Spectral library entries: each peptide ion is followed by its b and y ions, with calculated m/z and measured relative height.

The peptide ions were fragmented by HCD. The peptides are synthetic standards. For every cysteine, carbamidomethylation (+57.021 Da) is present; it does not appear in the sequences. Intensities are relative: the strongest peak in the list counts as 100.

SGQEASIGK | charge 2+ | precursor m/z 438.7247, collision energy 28
145.0608, 49 b2
147.1128, 44 y1
204.1343, 62 y2
273.1194, 23 b3
317.2183, 29 y3
366.6980, 22 y7++
395.2087, 4 y8++
402.1619, 6 b4
404.2504, 36 y4
475.2875, 56 y5
604.3301, 100 y6
732.3887, 30 y7
789.4101, 17 y8

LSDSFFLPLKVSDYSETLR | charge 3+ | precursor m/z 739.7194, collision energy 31
175.1190, 8 y1
201.1234, 28 b2
288.2030, 2 y2
303.1663, 3 y5++
316.1503, 10 b3
389.2507, 8 y3
403.1823, 9 b4
518.2933, 6 y4
550.2507, 5 b5
599.3091, 26 y10++
605.3253, 18 y5
655.8512, 6 y11++
697.3192, 7 b6
704.3776, 100 y12++
760.9196, 32 y13++
768.3887, 37 y6
810.4033, 3 b7
834.4538, 20 y14++
883.4156, 18 y7
907.4560, 1 b8
907.9880, 16 y15++
951.5040, 19 y16++
970.4476, 65 y8
1009.0175, 34 y17++
1020.5400, 2 b9
1052.5334, 43 y18++
1069.5160, 52 y9
1197.6110, 20 y10
1310.6951, 7 y11
1407.7478, 65 y12
1520.8319, 4 y13
1667.9003, 2 y14

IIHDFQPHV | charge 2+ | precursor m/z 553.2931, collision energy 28
227.1754, 5 b2
255.1452, 5 y2
352.1979, 21 y3
364.2343, 10 b3
377.6978, 2 b6++
440.2090, 100 y7++
479.2613, 4 b4
480.2565, 2 y4
494.7536, 4 b8++
496.7511, 15 y8++
626.3297, 3 b5
627.3250, 8 y5
742.3519, 19 y6
754.3882, 9 b6
851.4410, 2 b7
879.4108, 31 y7

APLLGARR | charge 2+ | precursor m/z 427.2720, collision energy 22
169.0972, 37 b2
175.1190, 100 y1
282.1812, 61 b3
343.2270, 63 y6++
391.7534, 74 y7++
395.2653, 24 b4
459.2786, 53 y4
679.4250, 78 b7
685.4468, 16 y6

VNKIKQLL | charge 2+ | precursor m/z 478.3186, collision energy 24
132.1019, 18 y1
214.1186, 43 b2
245.1860, 22 y2
342.2136, 14 b3
356.2292, 9 b6++
371.7629, 26 y6++
373.2445, 11 y3
412.7713, 100 b7++
428.7844, 86 y7++
455.2976, 29 b4
501.3395, 29 y4
583.3926, 8 b5
614.4236, 46 y5
711.4512, 17 b6
742.5186, 51 y6
824.5353, 11 b7
856.5615, 12 y7

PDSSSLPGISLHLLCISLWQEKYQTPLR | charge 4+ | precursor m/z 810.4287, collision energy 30
175.1190, 11 y1
213.0870, 48 b2
300.1190, 24 b3
385.2558, 7 y3
387.1510, 9 b4
453.2638, 7 y7++
474.1831, 8 b5
486.3035, 8 y4
517.7851, 3 y8++
581.8144, 3 y9++
596.3038, 14 b12++
614.3621, 9 y5
652.8459, 7 b13++
674.8541, 10 y10++
709.3879, 3 b14++
729.0577, 8 y17+++
731.3961, 6 y11++
774.9121, 7 y12++
777.4254, 21 y6
789.4033, 10 b15++
795.7631, 8 y19+++
831.4541, 7 y13++
833.4578, 6 y20+++
852.4650, 4 y21+++
854.4254, 4 b9
884.8159, 100 y22+++
889.4613, 6 b17++
905.5203, 9 y7
911.4694, 11 y14++
922.5106, 16 y23+++
941.4575, 5 b10
951.5212, 11 y24+++
968.0115, 15 y15++
980.5319, 14 y25+++
1009.5426, 28 y26+++
1024.5535, 16 y16++
1034.5629, 12 y8
1047.8849, 6 y27+++
1054.5415, 5 b11
1093.0830, 12 y17++
1162.6215, 6 y9
1193.1410, 6 y19++
1326.7202, 23 y22++
1348.7008, 7 y10

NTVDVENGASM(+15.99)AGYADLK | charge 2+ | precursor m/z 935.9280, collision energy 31
147.1128, 20 y1
216.0979, 100 b2
260.1969, 36 y2
315.1663, 21 b3
375.2238, 27 y3
430.1932, 59 b4
446.2609, 28 y4
529.2617, 11 b5
609.3243, 14 y5
658.3043, 9 b6
666.3457, 40 y6
737.3828, 27 y7
884.4182, 12 y8
971.4503, 28 y9
1042.4874, 11 y10
1099.5088, 28 y11
1213.5518, 30 y12
1342.5944, 28 y13
1441.6627, 12 y14
1556.6897, 16 y15

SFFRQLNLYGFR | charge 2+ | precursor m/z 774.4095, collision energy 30
175.1190, 77 y1
235.1077, 34 b2
322.1874, 6 y2
379.2088, 38 y3
447.2350, 32 b7++
538.2772, 50 b4
542.2722, 29 y4
655.3562, 35 y5
657.3593, 17 y10++
666.3358, 7 b5
769.3992, 66 y6
779.4199, 6 b6
882.4832, 52 y7
893.4628, 36 b7
1006.5469, 51 b8
1010.5418, 100 y8
1169.6102, 35 b9
1226.6317, 31 b10
1373.7001, 26 b11

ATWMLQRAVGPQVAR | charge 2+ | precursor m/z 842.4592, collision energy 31
173.0921, 7 b2
175.1190, 100 y1
246.1561, 16 y2
345.2245, 10 y3
359.1714, 47 b3
444.2314, 3 b7++
477.2856, 5 y9++
490.2119, 21 b4
529.2842, 2 b9++
541.3149, 7 y10++
570.3358, 25 y5
597.8569, 7 y11++
603.2960, 12 b5
627.3573, 70 y6
663.3771, 8 y12++
670.3506, 6 b12++
719.8848, 3 b13++
726.4257, 25 y7
731.3545, 5 b6
756.4168, 12 y13++
797.4628, 57 y8
806.9407, 3 y14++
887.4556, 19 b7
953.5639, 3 y9
958.4927, 12 b8
1057.5612, 41 b9
1081.6226, 3 y10
1114.5826, 19 b10
1339.6940, 10 b12
1438.7623, 7 b13
1509.7994, 20 b14

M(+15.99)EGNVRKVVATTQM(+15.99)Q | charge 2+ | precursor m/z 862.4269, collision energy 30
147.0764, 25 y1
277.0853, 12 b2
294.1118, 100 y2
334.1067, 2 b3
422.1704, 18 y3
448.1497, 6 b4
523.2181, 17 y4
547.2181, 5 b5
601.3215, 3 b11++
624.2657, 12 y5
651.8453, 4 b12++
695.3029, 13 y6
703.3192, 3 b6
715.8746, 20 b13++
724.3879, 9 y13++
788.9092, 3 y14++
789.3923, 17 b14++
794.3713, 10 y7
831.4141, 72 b7
930.4825, 17 b8
1029.5510, 26 b9
1100.5881, 21 b10
1177.6357, 3 y10
1201.6357, 13 b11
1302.6835, 11 b12
1430.7421, 15 b13
1447.7686, 3 y13

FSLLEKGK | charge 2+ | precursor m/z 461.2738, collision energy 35
147.1128, 21 y1
204.1343, 31 y2
235.1077, 54 b2
287.6816, 3 y5++
332.2292, 58 y3
344.2236, 19 y6++
348.1918, 8 b3
387.7396, 19 y7++
461.2718, 100 y4
461.2758, 100 b4
574.3559, 92 y5
590.3184, 2 b5
687.4399, 73 y6
774.4720, 79 y7

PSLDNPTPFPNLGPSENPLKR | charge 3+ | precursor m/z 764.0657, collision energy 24
175.1190, 8 y1
185.0921, 15 b2
257.1790, 1 y4++
298.1761, 9 b3
303.2139, 1 y2
314.2005, 3 y5++
413.2031, 43 b4
470.7642, 38 y8++
499.2749, 45 y9++
513.3508, 5 y4
527.2460, 35 b5
555.8170, 17 y10++
612.8384, 2 y11++
624.2988, 4 b6
661.3647, 73 y12++
725.3464, 23 b7
734.8990, 4 y13++
756.4363, 3 y6
783.4254, 58 y14++
833.9492, 16 y15++
843.4683, 4 y7
882.4756, 100 y16++
939.4971, 29 y17++
940.5211, 47 y8
969.4677, 33 b9
997.0105, 18 y18++
997.5425, 52 y9
1053.5526, 9 y19++
1097.0686, 6 y20++
1110.6266, 5 y10
1180.5634, 12 b11
1224.6696, 4 y11
1293.6473, 5 b12
1321.7223, 9 y12
1350.6688, 5 b13

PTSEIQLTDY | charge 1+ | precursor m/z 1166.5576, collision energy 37
182.0812, 3 y1
199.1077, 31 b2
286.1397, 19 b3
297.1081, 5 y2
398.1558, 1 y3
415.1823, 100 b4
528.2664, 21 b5
639.2985, 1 y5
656.3250, 7 b6
769.4091, 1 b7